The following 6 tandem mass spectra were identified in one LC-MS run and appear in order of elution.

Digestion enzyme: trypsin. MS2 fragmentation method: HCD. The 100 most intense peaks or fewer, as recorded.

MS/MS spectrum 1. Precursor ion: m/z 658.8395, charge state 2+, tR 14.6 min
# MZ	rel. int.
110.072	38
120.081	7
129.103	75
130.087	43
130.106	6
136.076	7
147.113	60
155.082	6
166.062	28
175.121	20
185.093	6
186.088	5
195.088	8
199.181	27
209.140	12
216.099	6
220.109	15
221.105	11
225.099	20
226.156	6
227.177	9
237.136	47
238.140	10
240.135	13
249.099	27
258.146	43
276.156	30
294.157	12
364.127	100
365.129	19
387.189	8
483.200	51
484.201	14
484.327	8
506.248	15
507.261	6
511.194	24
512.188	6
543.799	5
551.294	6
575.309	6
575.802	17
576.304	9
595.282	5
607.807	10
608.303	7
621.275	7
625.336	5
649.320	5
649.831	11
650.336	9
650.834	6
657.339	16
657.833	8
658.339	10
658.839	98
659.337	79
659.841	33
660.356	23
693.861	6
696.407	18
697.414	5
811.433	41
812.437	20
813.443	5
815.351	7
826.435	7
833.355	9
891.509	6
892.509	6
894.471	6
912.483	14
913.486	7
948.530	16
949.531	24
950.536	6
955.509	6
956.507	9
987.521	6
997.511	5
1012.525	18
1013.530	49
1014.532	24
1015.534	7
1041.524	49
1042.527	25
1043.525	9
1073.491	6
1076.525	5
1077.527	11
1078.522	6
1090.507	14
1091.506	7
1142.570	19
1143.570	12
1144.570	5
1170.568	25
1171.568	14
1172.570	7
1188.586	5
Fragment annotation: y1 at 147.113, y2 at 276.156, y4 at 506.248, y5 at 621.275, y7 at 833.355, y9 at 1090.507, b2 at 227.177, b4 at 484.327, b6 at 696.407, b7 at 811.433, b8 at 912.483, b9 at 1041.524, b10 at 1170.568, y1-18 at 129.103, y1-17 at 130.087, y2-18 at 258.146, y3-18 at 387.189, y7-18 at 815.351, b8-18 at 894.471, a2 at 199.181, a9 at 1013.530, a10 at 1142.570, p-18^2+ at 649.831, p^2+ at 658.839, y1-18 iso1 at 130.106, p-18^2+ iso1 at 650.336, p-18^2+ iso2 at 650.834, p^2+ iso1 at 659.337, p^2+ iso2 at 659.841, b6 iso1 at 697.414, b7 iso1 at 812.437, b7 iso2 at 813.443, b8 iso1 at 913.486, a9 iso1 at 1014.532, a9 iso2 at 1015.534, b9 iso1 at 1042.527, b9 iso2 at 1043.525, y9 iso1 at 1091.506, a10 iso1 at 1143.570, a10 iso2 at 1144.570, b10 iso1 at 1171.568, b10 iso2 at 1172.570
Best hit: LITRPDDTEEK (firm)
Theoretical neutral mass: 1315.6620 Da
Bonds covered: 7 of 10
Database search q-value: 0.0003
Neutral mass: 1315.664 Da

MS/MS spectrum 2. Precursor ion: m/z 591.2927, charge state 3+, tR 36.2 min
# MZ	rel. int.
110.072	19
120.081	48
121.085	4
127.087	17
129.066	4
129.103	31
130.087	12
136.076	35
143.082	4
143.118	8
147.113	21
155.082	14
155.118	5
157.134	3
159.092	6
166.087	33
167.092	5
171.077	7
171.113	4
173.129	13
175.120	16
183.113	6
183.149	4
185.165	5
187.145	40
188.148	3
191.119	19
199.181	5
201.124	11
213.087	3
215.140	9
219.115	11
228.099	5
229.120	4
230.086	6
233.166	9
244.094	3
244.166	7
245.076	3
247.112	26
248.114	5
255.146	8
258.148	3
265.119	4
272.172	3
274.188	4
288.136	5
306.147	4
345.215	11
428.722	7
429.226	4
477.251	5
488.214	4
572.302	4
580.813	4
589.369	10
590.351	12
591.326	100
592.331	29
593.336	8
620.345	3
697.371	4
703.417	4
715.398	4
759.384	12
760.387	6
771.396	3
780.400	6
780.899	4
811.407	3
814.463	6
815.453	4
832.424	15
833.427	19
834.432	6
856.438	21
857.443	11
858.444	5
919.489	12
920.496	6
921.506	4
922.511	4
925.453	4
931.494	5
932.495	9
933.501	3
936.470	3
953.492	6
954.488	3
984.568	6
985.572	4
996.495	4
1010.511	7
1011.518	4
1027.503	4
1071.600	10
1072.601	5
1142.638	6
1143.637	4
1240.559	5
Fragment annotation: y1 at 147.113, y6 at 697.371, y7 at 811.407, y8 at 925.453, y9 at 996.495, y11 at 1240.559, b2 at 219.115, b3 at 306.147, y1-18 at 129.103, y1-17 at 130.087, y2-18 at 258.148, b3-18 at 288.136, a2 at 191.119, imm. H at 110.072, imm. F at 120.081, imm. F iso1 at 121.085
Best hit: AFSLIDEANNGHLNEK (firm)
Theoretical neutral mass: 1770.8537 Da
Bonds covered: 8 of 15
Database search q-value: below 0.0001
Neutral mass: 1770.856 Da

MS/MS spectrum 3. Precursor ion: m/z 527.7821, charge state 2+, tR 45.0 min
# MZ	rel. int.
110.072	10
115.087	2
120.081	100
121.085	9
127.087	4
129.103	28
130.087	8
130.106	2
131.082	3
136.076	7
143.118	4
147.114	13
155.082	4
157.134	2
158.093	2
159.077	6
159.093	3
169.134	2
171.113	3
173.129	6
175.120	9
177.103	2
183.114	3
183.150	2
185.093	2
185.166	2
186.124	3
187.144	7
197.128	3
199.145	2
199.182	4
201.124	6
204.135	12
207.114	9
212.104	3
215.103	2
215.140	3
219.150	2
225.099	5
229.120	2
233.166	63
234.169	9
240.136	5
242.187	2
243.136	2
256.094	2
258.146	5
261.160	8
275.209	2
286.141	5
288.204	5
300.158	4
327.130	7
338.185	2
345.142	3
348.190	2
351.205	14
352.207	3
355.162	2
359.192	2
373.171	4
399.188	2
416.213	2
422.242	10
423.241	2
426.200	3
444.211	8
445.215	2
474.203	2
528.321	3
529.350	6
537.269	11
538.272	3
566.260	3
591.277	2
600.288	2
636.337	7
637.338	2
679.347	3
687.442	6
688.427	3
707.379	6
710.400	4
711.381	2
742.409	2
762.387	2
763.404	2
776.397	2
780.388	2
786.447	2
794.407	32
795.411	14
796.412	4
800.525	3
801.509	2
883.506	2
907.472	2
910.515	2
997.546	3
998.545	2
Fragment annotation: y1 at 147.114, y2 at 204.135, y3 at 351.205, y4 at 422.242, y5 at 537.269, y6 at 636.337, y7 at 707.379, y8 at 794.407, b2 at 261.160, b3 at 348.190, y1-18 at 129.103, y1-17 at 130.087, y2-18 at 186.124, y8-18 at 776.397, a2 at 233.166, int SA-28 at 131.082, int AV-28 at 143.118, int SA at 159.077, int AV at 171.113, int IS-28 at 173.129, int IS-18 at 183.114, int IS at 201.124, int VD at 215.103, int SAV-18 at 240.136, int SAV at 258.146, int AVD at 286.141, int SAVD at 373.171, imm. F at 120.081, imm. F iso1 at 121.085, y1-18 iso1 at 130.106, a2 iso1 at 234.169, y3 iso1 at 352.207, y4 iso1 at 423.241, y5 iso1 at 538.272, y6 iso1 at 637.338, y8 iso1 at 795.411, y8 iso2 at 796.412
Best hit: FISAVDAFGK (firm)
Theoretical neutral mass: 1053.5495 Da
Bonds covered: 8 of 9
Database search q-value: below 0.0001
Neutral mass: 1053.550 Da

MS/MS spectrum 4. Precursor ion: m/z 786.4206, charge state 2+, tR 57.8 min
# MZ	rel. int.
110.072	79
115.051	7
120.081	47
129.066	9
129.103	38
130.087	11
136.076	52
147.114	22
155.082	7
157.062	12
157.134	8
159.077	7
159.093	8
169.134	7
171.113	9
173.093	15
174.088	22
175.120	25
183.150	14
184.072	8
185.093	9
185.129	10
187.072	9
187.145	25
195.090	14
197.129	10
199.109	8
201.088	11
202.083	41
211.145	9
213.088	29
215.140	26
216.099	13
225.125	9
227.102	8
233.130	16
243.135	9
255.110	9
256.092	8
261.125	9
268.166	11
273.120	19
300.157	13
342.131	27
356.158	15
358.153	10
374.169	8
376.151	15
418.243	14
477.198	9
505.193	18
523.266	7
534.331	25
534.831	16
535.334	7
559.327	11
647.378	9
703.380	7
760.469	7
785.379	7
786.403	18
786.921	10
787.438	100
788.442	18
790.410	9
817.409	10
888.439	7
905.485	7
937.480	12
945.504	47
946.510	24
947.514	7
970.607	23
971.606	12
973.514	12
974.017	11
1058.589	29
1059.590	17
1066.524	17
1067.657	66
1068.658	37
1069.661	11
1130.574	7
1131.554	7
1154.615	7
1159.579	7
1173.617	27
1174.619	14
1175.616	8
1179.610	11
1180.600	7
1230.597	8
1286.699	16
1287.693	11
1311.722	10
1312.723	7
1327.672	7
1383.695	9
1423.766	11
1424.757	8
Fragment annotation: y1 at 147.114, y6 at 647.378, y7 at 760.469, y9 at 970.607, y10 at 1067.657, y10^2+ at 534.331, y12 at 1311.722, b2 at 261.125, b3 at 376.151, b4 at 505.193, y1-18 at 129.103, y1-17 at 130.087, a2 at 233.130, a4 at 477.198, int PDE at 342.131, imm. Y at 136.076, y10^2+ iso1 at 534.831, y10^2+ iso2 at 535.334, y9 iso1 at 971.606, y10 iso1 at 1068.658, y10 iso2 at 1069.661, y12 iso1 at 1312.723
Best hit: YPDEPPLLNVSSLK (firm)
Theoretical neutral mass: 1570.8243 Da
Bonds covered: 7 of 13
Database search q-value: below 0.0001
Neutral mass: 1570.827 Da

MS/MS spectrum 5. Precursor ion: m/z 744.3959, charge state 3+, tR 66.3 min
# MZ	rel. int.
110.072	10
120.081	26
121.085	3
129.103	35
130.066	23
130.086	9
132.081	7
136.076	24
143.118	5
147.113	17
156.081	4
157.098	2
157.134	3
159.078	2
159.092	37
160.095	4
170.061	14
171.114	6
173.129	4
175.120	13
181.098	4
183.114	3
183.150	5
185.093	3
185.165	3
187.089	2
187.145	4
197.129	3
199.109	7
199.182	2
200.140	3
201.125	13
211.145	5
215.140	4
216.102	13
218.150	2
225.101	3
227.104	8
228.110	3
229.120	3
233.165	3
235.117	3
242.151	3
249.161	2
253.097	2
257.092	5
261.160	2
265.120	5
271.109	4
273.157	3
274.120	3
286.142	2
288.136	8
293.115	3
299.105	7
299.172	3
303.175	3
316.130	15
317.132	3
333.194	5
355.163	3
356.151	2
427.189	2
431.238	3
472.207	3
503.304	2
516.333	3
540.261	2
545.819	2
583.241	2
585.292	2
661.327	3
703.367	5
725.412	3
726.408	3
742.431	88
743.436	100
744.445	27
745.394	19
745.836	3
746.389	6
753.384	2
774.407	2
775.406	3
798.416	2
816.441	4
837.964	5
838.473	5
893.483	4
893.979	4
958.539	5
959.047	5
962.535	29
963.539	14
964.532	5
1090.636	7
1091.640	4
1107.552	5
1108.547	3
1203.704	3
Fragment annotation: y1 at 147.113, y9 at 962.535, y10 at 1090.636, y10^2+ at 545.819, y11 at 1203.704, y16^2+ at 837.964, y18^2+ at 958.539, b2 at 316.130, y1-18 at 129.103, y1-17 at 130.086, y17-17^2+ at 893.483, a2 at 288.136, int GLD at 286.142, int LQG at 299.172, imm. F at 120.081, imm. W at 159.092, imm. F iso1 at 121.085, imm. W iso1 at 160.095, b2 iso1 at 317.132, y16^2+ iso1 at 838.473, y17-17^2+ iso1 at 893.979, y18^2+ iso1 at 959.047, y9 iso1 at 963.539, y10 iso1 at 1091.640
Best hit: WELQGLDDALKPSQFSLGVK (good)
Theoretical neutral mass: 2230.1634 Da
Bonds covered: 6 of 19
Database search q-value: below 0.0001
Neutral mass: 2230.166 Da

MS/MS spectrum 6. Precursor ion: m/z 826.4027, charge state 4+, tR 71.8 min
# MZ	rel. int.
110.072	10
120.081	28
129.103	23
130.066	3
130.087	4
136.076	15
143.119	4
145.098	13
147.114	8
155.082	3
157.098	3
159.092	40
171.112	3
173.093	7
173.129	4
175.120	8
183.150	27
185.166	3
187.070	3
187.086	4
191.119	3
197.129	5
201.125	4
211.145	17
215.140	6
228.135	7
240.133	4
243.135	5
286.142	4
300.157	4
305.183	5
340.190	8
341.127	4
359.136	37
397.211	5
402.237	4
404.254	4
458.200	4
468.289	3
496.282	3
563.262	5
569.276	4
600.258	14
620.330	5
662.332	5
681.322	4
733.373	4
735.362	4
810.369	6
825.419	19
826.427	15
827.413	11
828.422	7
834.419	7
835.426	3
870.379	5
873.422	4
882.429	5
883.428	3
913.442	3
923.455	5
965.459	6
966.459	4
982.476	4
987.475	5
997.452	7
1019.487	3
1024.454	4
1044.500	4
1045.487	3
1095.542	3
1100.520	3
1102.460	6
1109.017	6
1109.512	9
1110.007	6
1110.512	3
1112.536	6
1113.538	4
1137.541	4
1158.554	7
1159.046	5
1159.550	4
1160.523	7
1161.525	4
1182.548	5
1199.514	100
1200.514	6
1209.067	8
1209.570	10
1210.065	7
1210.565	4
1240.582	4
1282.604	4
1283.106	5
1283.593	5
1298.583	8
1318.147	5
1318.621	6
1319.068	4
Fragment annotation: y1 at 147.114, y3 at 305.183, y4 at 404.254, y6 at 620.330, y7 at 735.362, y8 at 882.429, y9 at 997.452, y10 at 1160.523, y16^2+ at 913.442, y18^2+ at 1044.500, y19^2+ at 1109.017, y20^2+ at 1158.554, y21^2+ at 1209.067, y22^2+ at 1282.604, y23^2+ at 1318.147, b2 at 173.093, y1-18 at 129.103, y1-17 at 130.087, y19-17^2+ at 1100.520, b2-18 at 155.082, a2 at 145.098, int GVA at 228.135, int EGV at 286.142, int LEG at 300.157, int PLE at 340.190, int PLEG at 397.211, int PLEGV at 496.282, imm. H at 110.072, imm. F at 120.081, imm. Y at 136.076, y8 iso1 at 883.428, y19^2+ iso1 at 1109.512, y19^2+ iso2 at 1110.007, y19^2+ iso3 at 1110.512, y20^2+ iso1 at 1159.046, y20^2+ iso2 at 1159.550, y10 iso1 at 1161.525, y21^2+ iso1 at 1209.570, y21^2+ iso2 at 1210.065, y21^2+ iso3 at 1210.565, y22^2+ iso1 at 1283.106
Best hit: TAPLEGVAFTVEDFHSALEKYDFDSEVGTK (firm)
Theoretical neutral mass: 3301.5667 Da
Bonds covered: 16 of 29
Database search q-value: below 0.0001
Neutral mass: 3301.582 Da